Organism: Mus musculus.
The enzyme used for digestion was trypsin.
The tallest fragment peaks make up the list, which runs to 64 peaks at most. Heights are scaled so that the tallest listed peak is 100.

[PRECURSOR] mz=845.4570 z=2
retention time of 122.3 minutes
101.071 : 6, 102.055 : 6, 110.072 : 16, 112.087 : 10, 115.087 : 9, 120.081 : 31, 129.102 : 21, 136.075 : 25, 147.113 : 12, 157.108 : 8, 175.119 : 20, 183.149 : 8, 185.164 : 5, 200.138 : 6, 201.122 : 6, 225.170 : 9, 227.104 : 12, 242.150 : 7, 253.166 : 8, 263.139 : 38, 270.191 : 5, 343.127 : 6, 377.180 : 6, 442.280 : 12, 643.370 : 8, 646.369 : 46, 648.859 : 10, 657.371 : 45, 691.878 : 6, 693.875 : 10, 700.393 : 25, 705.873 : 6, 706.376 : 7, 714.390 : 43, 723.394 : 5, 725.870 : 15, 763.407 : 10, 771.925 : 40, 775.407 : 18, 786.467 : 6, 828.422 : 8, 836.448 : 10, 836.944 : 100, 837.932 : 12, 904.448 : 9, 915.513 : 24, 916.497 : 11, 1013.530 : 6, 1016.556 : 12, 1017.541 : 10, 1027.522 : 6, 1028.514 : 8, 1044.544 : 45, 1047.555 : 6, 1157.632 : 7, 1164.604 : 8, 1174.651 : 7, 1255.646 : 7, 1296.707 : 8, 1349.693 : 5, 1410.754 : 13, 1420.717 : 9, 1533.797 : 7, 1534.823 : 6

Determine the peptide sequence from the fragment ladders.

For the precursor at m/z 845.4570 in charge state 2+, the neutral mass is 1688.899 Da.

Beginning at water plus a proton (19.018), read the y ions from the C-terminus:
y2 263.139: +244.121 = a gap that could be F + P, or L/I + M
y3 377.180: +114.041 = N
y5 646.369: +269.189 = a gap that could be L/I + R
y6 775.407: +129.038 = E
y7 904.448: +129.041 = E
y8 1017.541: +113.093 = L/I
y9 1164.604: +147.063 = F
y11 1349.693: +185.089 = a gap that could be A + N, or G + Q
y12 1420.717: +71.024 = A
y13 1533.797: +113.080 = L/I
Remaining mass between the last y ion and MH+: 156.11 = R

b series, reading in from the N-terminus, initial value a proton (1.007):
b2 270.191: +269.184 = a gap that could be L/I + R
b ion 786.467: +516.276 = a stretch of undetermined residues
b ion 915.513: +129.046 = E
b ion 1044.544: +129.031 = E
b ion 1157.632: +113.088 = L/I

From b 1157.632, y 377.180 and the neutral mass: 156.10 = R

That gives RLA<185.089>FLEELRN<244.121>; these steps do not settle the rest. I and L are not distinguished.

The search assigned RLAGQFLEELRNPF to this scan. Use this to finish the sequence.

185.089: GQ, 185.080 by calculation
244.121: PF, 244.121 by calculation
The peptide's calculated mass is 1688.900 Da.

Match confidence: 99%
Annotation:
101.071 → imm(Q)
102.055 → imm(E)
112.087 → imm(R-NH3)
120.081 → imm(F)
242.150 → internal-LAG
253.166 → b(2)-NH3
263.139 → y(2)
270.191 → b(2)
377.180 → y(3)
646.369 → y(5)
648.859 → b(11)-NH3^2+
657.371 → b(11)^2+
705.873 → b(12)-NH3^2+
706.376 → b(12)-NH3^2+ isotope
714.390 → b(12)^2+
775.407 → y(6)
786.467 → b(7)
836.448 → precursor-H2O^2+
836.944 → precursor-NH3^2+
904.448 → y(7)
915.513 → b(8)
1016.556 → a(9)
1017.541 → y(8)
1027.522 → b(9)-NH3
1044.544 → b(9)
1157.632 → b(10)
1164.604 → y(9)
1296.707 → b(11)-NH3
1349.693 → y(11)
1410.754 → b(12)-NH3
1420.717 → y(12)
1533.797 → y(13)